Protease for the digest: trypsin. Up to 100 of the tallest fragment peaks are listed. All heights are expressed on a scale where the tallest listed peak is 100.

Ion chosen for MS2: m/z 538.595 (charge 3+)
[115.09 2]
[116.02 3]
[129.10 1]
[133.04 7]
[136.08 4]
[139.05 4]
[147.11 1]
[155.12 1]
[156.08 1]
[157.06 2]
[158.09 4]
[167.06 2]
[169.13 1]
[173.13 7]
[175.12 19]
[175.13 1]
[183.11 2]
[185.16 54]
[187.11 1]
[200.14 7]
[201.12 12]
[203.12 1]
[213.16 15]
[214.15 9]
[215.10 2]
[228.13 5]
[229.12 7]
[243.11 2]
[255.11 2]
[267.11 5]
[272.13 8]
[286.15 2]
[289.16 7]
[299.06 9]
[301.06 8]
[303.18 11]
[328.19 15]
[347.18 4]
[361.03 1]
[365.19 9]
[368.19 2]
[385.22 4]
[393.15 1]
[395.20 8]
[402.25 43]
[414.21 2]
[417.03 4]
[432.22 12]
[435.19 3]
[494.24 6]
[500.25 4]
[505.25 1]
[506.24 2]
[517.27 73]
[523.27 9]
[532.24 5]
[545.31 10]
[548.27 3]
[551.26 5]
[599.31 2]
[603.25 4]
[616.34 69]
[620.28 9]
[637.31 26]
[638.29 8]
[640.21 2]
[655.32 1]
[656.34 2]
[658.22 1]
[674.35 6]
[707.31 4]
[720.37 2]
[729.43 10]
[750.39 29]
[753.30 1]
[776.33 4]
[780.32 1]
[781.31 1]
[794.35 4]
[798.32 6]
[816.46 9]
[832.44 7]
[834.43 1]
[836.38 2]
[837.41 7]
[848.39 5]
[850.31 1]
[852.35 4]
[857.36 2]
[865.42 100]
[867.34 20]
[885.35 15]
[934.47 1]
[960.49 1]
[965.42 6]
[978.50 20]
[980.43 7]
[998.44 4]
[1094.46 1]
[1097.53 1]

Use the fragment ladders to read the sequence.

Taking the precursor at m/z 538.595 with its charge of 3+, we get a neutral mass of 1612.763 Da.

y series | from C-terminus | start H2O + H+ (19.018):
y1 175.12: +156.10 = R
y2 289.16: +114.04 = N
y3 402.25: +113.09 = L/I
y4 517.27: +115.02 = D
y5 616.34: +99.07 = V
y6 729.43: +113.09 = L/I
y7 816.46: +87.03 = S
Last y -> MH+ (whole peptide): 797.31 = an open gap

The b-ion series, read from the N-terminus, with a start of 1.007 (one proton):
b2 228.13: +227.12 = a gap consistent with A + R, or L/I + N, or Q + V
b3 365.19: +137.06 = H
b4 494.24: +129.05 = E
b5 551.26: +57.02 = G
b6 638.29: +87.03 = S
b7 798.32: +160.03 = C(+57.02)
b8 885.35: +87.03 = S
b9 998.44: +113.09 = L/I

Together the steps give [227.12]HEGSC(+57.02)SLVDLNR, with each open stretch written as its mass. I and L are not distinguished.

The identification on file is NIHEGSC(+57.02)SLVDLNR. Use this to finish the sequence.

- NI: calculated 227.127, observed 227.12
Peptide mass: 1612.763 Da (calculated).

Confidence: 99%
What each peak is:
ion	m/z
imm C(cam)	133.04
y1-NH3	158.09
int. SL-CO	173.13
y1	175.12
int. SL-H2O	183.11
int. LV-CO	185.16
int. VD-CO	187.11
a2	200.14
int. SL	201.12
int. LV	213.16
int. VD	215.10
b2	228.13
int. DL	229.12
int. HE	267.11
y2-NH3	272.13
y2	289.16
int. LVD	328.19
b3-H2O	347.18
b3	365.19
y3-NH3	385.22
y3	402.25
b4	494.24
y4-NH3	500.25
y4	517.27
y9-H2O²⁺	523.27
b5	551.26
y5-NH3	599.31
y5	616.34
b6-H2O	620.28
b6	638.29
y6	729.43
b7-H2O	780.32
b7	798.32
y7	816.46
a8	857.36
b8-H2O	867.34
b8	885.35
b9-H2O	980.43
b9	998.44